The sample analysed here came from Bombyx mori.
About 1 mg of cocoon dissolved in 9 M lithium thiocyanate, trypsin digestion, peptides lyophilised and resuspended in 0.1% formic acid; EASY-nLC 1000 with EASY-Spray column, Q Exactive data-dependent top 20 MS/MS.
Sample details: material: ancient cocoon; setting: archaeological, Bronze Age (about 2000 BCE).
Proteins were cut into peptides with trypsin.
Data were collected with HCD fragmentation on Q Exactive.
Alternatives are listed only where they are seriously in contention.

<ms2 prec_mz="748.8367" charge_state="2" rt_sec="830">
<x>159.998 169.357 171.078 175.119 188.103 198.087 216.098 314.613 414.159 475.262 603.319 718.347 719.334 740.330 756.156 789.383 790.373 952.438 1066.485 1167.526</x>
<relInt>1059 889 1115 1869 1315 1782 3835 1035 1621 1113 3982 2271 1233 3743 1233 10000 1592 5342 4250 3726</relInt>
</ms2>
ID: QSNTNYADQNSVR (firm)
Molecular formula: C59H93N21O25 | Error: -4.2 ppm | Intensity explained: 85% | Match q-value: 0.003 | Measured neutral mass: 1495.659 Da | Stretches of unproven order: Q1-S2, N10-V12
Peak assignments: y1 (175.119) | a2 (188.103) | b2-H2O (198.087) | b2 (216.098) | b4-NH3 (414.159) | y4 (475.262) | y5 (603.319) | y6 (718.347) | p-NH3^2 (740.330) | y7 (789.383) | y8 (952.438) | y9 (1066.485) | y10 (1167.526)